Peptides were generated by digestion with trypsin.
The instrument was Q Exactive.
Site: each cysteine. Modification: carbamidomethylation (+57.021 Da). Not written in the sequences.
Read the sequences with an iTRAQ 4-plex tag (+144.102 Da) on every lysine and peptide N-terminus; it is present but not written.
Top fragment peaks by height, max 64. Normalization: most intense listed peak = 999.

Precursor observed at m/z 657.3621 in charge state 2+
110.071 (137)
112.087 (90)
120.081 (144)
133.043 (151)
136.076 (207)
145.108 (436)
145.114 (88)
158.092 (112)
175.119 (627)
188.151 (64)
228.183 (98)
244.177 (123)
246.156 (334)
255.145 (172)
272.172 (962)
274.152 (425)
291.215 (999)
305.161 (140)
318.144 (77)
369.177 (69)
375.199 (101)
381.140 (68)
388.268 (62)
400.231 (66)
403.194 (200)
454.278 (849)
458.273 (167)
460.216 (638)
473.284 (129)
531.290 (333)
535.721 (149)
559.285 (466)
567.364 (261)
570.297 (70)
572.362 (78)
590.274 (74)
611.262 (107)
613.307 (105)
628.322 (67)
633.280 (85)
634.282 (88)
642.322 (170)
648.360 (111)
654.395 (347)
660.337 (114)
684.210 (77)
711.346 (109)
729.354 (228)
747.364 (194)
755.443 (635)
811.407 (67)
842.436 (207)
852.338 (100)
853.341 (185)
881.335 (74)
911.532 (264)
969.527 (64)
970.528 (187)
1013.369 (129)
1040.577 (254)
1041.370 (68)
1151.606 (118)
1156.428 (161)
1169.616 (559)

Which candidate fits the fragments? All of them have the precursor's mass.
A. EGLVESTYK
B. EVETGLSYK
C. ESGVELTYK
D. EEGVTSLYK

Choice D (EEGVTSLYK).

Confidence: 99%
Labelled peaks: y1 (291.215); y2 (454.278); y3 (567.364); y4 (654.395); y5 (755.443); y7 (911.532); y8 (1040.577); b1 (274.152); b2 (403.194); b3 (460.216); b4 (559.285); b5 (660.337); b6 (747.364); b5-H2O (642.322); b6-H2O (729.354); b7-H2O (842.436); a1 (246.156); a2 (375.199); a4 (531.290); p-H2O++ (648.360); Imm-Y (136.076); cleaved tag (145.108)